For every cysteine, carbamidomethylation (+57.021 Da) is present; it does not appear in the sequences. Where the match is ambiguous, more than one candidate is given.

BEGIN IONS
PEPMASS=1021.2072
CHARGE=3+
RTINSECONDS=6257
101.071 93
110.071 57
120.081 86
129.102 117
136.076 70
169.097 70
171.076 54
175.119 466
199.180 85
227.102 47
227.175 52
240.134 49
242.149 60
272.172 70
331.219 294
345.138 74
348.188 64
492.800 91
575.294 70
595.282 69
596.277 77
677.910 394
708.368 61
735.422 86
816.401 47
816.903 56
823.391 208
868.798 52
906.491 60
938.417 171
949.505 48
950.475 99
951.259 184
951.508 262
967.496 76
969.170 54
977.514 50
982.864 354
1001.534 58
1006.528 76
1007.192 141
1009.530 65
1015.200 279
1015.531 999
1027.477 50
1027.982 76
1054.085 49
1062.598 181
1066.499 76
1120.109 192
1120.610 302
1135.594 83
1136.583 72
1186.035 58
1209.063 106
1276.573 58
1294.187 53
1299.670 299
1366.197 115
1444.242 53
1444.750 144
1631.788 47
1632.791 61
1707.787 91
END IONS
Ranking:
1. DTQLHLDDALRGQEDLKEQLAIVERR [highly likely, 90%]
Mods: none | Precursor mass error: +1.5 ppm | Explained intensity: 61% | Protein's organism: Homo sapiens
Identified fragments: Imm-Q = 101.071, Imm-H = 110.071, y1 = 175.119, QL internal = 242.149, y2 = 331.219, b3 = 345.138, y8++ = 492.800, b5 = 595.282, y11++ = 677.910, b6 = 708.368, y12++ = 735.422, b7 = 823.391, y23+++ = 906.491, b8 = 938.417, y25+++ = 982.864, p-H2O+++ = 1015.200, p-NH3+++ = 1015.531, y18-NH3++ = 1054.085, y18++ = 1062.598, y19++ = 1120.109, y19++ M+1 = 1120.610, y22-NH3++ = 1294.187, b24++ = 1366.197, b25++ = 1444.242, b25++ M+1 = 1444.750, b15 = 1707.787

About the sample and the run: This one is from Homo sapiens. Digestion enzyme: trypsin. MS2 fragmentation method: HCD.